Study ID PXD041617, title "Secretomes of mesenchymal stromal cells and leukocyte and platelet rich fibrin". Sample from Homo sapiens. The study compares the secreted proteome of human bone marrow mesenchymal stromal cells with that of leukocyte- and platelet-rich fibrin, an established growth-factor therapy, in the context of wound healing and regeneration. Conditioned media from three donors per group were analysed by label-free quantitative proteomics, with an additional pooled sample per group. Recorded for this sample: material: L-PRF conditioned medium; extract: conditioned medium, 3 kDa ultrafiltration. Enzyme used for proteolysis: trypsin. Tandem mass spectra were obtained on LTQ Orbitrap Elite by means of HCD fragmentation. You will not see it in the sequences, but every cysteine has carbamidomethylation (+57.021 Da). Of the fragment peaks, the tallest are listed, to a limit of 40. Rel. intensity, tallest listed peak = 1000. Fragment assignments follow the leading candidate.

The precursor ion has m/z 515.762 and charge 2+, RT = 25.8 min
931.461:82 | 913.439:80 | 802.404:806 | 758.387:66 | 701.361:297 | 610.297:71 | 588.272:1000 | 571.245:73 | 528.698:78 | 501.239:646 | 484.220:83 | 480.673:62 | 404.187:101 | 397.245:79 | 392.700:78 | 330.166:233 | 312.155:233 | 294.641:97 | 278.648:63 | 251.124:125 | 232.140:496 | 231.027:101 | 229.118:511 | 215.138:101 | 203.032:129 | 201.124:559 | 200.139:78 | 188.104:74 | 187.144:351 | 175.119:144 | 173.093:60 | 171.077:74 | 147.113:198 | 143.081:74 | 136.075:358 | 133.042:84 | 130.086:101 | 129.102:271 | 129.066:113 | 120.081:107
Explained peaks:
- 175.119: y1+
- 187.144: TI-CO internal
- 201.124: a2+
- 215.138: TI internal
- 229.118: b2+
- 232.140: y2+
- 251.124: y5++
- 294.641: y6++
- 312.155: b3-H2O+
- 330.166: b3+
- 392.700: y8-H2O++
- 404.187: y4+
- 484.220: y5-NH3+
- 501.239: y5+
- 571.245: y6-NH3+
- 588.272: y6+
- 701.361: y7+
- 802.404: y8+
- 913.439: y9-H2O+
- 931.461: y9+
Plausible peptides: {"VETISPGDGR": "confident, 99%"}
Modifications: none
Chemical formula: C42H71N13O17
Share of listed intensity explained: 73%
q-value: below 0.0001